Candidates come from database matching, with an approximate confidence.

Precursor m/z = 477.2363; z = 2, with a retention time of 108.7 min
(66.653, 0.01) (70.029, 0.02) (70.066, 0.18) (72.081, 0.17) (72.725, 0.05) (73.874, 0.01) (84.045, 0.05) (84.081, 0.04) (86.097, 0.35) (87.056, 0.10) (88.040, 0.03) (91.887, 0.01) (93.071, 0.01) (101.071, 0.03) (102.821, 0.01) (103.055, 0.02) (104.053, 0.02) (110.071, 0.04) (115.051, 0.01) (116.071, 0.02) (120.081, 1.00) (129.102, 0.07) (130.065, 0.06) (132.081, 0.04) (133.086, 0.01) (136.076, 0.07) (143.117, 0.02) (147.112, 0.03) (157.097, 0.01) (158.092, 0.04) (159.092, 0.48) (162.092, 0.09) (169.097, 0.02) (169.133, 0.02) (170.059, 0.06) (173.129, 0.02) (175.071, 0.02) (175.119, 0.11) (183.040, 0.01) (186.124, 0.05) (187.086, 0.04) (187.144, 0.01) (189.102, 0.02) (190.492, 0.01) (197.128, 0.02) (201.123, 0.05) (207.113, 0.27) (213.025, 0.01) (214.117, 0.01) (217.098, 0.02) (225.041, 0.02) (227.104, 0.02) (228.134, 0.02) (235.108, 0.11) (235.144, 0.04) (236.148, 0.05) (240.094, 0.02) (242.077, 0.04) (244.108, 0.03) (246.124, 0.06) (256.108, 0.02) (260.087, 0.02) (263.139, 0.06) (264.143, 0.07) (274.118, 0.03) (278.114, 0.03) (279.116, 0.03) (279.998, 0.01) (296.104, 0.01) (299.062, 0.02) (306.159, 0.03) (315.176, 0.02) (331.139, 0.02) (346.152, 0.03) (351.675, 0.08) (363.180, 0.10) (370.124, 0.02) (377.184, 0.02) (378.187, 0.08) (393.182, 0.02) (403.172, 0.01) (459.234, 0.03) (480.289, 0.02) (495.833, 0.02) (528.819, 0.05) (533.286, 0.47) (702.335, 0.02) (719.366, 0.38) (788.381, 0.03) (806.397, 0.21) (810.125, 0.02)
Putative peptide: FSWGLGMR, 99%
Theoretical neutral mass: 952.4589 Da; Precursor error: -0.9 ppm; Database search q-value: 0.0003; Precursor neutral mass: 952.458 Da; Residues whose order the peaks leave open: G4-L5
Identified fragments: 175.119 (y_1); 306.159 (y_2); 363.180 (y_3); 533.286 (y_5); 719.366 (y_6); 806.397 (y_7); 235.108 (b_2); 158.092 (y_1-NH3); 346.152 (y_3-NH3); 459.234 (y_4-NH3); 702.335 (y_6-NH3); 351.675 (y_6-NH3 2+); 788.381 (y_7-H2O); 217.098 (b_2-H2O); 403.172 (b_3-H2O); 207.113 (a_2); 228.134 (int GLG); 244.108 (int WG); 246.124 (int SW-CO); 256.108 (int SW-H2O); 274.118 (int SW); 331.139 (int SWG); 86.097 (immonium L/I); 104.053 (immonium M); 120.081 (immonium F); 159.092 (immonium W)

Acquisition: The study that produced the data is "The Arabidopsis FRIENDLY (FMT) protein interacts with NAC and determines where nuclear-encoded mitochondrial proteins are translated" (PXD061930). Sample organism: Arabidopsis thaliana. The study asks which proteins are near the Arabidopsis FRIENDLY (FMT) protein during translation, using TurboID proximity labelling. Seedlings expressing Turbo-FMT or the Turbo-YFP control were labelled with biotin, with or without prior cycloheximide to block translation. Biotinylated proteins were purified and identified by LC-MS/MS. Sample details: material: seedlings; time: 8 days growth, 6 h biotin labelling; medium: liquid medium; extract: streptavidin-purified biotinylated proteins, on-bead trypsin digest. Enzyme: trypsin. Instrument of acquisition: Q Exactive Plus.